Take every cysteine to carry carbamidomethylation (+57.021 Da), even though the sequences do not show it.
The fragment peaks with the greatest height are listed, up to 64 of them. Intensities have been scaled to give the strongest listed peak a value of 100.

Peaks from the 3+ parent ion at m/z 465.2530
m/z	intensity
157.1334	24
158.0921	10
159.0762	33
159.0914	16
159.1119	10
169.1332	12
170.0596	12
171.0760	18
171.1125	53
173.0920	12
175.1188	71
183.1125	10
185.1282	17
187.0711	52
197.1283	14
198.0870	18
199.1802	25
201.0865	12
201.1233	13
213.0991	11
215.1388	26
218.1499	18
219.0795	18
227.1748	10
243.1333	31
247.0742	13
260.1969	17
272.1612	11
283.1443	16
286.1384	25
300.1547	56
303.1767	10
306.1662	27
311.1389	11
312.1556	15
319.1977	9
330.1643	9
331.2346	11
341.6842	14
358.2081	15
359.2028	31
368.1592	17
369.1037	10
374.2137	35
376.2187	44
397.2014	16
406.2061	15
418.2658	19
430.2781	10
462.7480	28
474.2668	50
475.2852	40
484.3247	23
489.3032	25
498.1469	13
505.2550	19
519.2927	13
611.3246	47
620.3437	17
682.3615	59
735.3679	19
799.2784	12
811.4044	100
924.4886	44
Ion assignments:
* 175.1188 = y1
* 474.2668 = y4
* 611.3246 = y5
* 306.1662 = y5 2+
* 682.3615 = y6
* 341.6842 = y6 2+
* 811.4044 = y7
* 406.2061 = y7 2+
* 924.4886 = y8
* 462.7480 = y8 2+
* 519.2927 = y9 2+
* 171.1125 = b2
* 286.1384 = b3
* 158.0921 = y1-NH3
* 397.2014 = y7-H2O 2+
* 300.1547 = internal-LDA
Assignment: GLDALIEAHGLER (very high, 99%)
Chemical formula: C60H100N18O20
Monoisotopic mass: 1392.7361 Da
Error: +0.7 ppm
Explained intensity: 42%
Backbone bonds with an ion: 9 of 12
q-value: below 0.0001
Species: Ruegeria pomeroyi
Observed mass: 1392.737 Da
Order not fixed by the main ion series: G1-L2, G10-E12
Probable co-eluting peptide: LESVTMDMLGTAK (3+), giving y2 218.1499, b2 243.1333, y3 319.1977, b3 330.1643, y4 376.2187, y5 489.3032, y6 620.3437, y7 735.3679

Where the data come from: Species in the dataset: Alteromonas macleodii and Ruegeria pomeroyi DSS-3. Sample conditions: strain: DSS-3; material: cells; medium: glucose + acetate. Enzyme used for proteolysis: trypsin. The instrument used was Orbitrap Fusion.